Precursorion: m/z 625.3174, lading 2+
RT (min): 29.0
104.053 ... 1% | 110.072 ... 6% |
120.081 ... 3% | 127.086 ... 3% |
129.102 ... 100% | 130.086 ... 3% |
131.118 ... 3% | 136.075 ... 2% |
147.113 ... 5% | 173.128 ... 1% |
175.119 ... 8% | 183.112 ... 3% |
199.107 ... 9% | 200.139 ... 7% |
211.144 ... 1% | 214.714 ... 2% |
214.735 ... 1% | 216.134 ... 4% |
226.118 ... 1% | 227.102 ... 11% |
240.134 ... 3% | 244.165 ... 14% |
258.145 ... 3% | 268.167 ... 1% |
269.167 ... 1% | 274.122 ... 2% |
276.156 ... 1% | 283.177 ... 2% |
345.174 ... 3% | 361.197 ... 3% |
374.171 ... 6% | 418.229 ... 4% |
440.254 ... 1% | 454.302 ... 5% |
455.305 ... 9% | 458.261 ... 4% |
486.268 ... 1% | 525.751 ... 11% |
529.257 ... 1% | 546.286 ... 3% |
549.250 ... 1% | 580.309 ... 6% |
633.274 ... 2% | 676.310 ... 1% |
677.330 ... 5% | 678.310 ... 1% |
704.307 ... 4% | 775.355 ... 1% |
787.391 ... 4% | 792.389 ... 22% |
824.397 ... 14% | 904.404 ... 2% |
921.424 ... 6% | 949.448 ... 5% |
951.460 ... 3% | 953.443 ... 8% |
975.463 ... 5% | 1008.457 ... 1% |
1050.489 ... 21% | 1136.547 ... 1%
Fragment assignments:
imm M	104.053
imm F	120.081
y1-H2O	129.102
y1-NH3	130.086
y1	147.113
b2-NH3	183.112
b2	200.139
y2-H2O	258.145
y2	276.156
internal PEF	374.171
y4	418.229
y9²⁺	525.751
y5-NH3	529.257
y5	546.286
internal PEFMQ	633.274
y6	677.330
internal PEFMQA	704.307
y7	824.397
y8	953.443
y9	1050.489
Candidate: AKPEFMQAAEK
Confidence: near certain
Calculated monoisotopic mass: 1248.6173 Da
Measured neutral mass: 1248.620 Da
Residues the ladder does not order: A1-K2

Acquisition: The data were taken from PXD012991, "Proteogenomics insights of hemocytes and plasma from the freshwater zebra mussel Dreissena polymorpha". The material is from Dreissena polymorpha. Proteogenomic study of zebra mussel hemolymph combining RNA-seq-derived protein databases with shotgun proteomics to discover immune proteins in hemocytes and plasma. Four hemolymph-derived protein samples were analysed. The digesting enzyme was trypsin. Instrument | Q Exactive.